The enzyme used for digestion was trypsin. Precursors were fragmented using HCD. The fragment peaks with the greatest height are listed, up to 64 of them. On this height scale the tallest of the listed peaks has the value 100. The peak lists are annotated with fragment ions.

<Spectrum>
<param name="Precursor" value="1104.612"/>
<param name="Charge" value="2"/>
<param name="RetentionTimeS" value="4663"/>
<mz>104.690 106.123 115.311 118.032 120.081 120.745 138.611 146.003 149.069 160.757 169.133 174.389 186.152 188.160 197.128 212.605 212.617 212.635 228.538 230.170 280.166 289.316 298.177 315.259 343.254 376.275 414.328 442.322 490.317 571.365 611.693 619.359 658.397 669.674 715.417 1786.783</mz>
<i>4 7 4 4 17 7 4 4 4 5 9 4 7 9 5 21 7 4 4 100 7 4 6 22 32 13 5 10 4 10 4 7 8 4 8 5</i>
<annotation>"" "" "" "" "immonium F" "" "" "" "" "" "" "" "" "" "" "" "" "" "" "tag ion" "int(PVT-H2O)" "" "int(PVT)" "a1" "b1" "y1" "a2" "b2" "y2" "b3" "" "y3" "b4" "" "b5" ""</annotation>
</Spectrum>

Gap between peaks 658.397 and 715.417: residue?
The peaks are 57.020 apart, matching glycine (G) with residue mass 57.021.

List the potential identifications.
{"(tmt)-LVESGFTTDPVTIENK(tmt)": 0.99}